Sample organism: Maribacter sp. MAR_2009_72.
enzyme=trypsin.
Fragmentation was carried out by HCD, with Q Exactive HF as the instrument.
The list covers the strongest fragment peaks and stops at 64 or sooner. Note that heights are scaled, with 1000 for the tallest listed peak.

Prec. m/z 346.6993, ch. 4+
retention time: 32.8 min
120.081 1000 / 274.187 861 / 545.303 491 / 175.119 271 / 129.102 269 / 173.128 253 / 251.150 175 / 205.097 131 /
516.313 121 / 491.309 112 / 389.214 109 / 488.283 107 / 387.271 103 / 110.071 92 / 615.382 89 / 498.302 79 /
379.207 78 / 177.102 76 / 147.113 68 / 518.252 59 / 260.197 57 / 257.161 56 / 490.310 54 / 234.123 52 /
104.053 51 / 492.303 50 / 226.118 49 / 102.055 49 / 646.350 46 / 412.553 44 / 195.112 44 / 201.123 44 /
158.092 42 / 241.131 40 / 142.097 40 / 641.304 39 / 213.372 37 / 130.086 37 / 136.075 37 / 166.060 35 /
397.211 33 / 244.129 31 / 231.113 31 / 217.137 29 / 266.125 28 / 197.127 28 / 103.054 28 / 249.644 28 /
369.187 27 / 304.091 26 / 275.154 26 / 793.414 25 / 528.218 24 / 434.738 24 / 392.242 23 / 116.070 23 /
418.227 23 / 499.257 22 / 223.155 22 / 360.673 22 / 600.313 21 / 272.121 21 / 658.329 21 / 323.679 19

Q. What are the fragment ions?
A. 175.12 y(1) +R | 274.19 y(2) +V | 387.27 y(3) +I | 516.31 y(4) +E | 615.38 y(5) +V | 251.15 b(2) +LH | 379.21 b(3) +Q | 641.30 b(5) +FD | 434.74 b(7)(2+) +KV | 499.26 b(8)(2+) +E | 158.09 y(1)-NH3 | 257.16 y(2)-NH3 | 498.30 y(4)-H2O | 223.16 a(2) | 244.13 int DK | 266.13 int HQ | 528.22 int HQFD | 102.06 Imm-E | 110.07 Imm-H | 120.08 Imm-F

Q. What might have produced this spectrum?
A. LHQFDKVEIVR (0.99)

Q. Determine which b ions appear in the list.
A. b2, b3, b5, b7 and b8.

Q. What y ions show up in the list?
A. y1, y2, y3, y4 and y5.